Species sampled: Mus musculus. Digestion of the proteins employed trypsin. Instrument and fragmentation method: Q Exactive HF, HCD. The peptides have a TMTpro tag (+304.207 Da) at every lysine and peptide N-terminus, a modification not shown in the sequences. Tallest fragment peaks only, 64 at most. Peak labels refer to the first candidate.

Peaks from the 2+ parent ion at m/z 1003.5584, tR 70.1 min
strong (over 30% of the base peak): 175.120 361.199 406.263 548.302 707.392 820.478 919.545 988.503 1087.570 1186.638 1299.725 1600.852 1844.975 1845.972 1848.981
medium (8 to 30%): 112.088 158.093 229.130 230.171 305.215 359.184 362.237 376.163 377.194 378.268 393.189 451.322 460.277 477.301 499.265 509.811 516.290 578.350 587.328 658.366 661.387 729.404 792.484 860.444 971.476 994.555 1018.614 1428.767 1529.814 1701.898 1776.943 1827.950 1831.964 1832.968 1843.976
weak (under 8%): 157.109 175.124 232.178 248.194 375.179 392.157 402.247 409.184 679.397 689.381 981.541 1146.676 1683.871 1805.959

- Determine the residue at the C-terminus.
  Arginine, R.

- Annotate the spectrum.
  m/z 175.120: y1 +R
m/z 402.247: y4 +GIG
m/z 516.290: y5 +N
m/z 587.328: y6 +A
m/z 658.366: y7 +A
m/z 729.404: y8 +A
m/z 860.444: y9 +M
m/z 988.503: y10 +Q
m/z 1087.570: y11 +V
m/z 1186.638: y12 +V
m/z 1299.725: y13 +I
m/z 1428.767: y14 +E
m/z 1529.814: y15 +T
m/z 1600.852: y16 +A
m/z 406.263: b1 +T
m/z 477.301: b2 +A
m/z 578.350: b3 +T
m/z 707.392: b4 +E
m/z 820.478: b5 +I
m/z 919.545: b6 +V
m/z 1018.614: b7 +V
m/z 1146.676: b8 +Q
m/z 157.109: y1-18
m/z 158.093: y1-17
m/z 499.265: y5-17
m/z 971.476: y10-17
m/z 689.381: b4-18
m/z 378.268: a1
m/z 679.397: a4
m/z 792.484: a5
m/z 994.555: precursor-18^2
m/z 112.088: immonium R-17
m/z 305.215: whole tag

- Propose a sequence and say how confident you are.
  TATEIVVQMAAANGIGR
Conf.: very high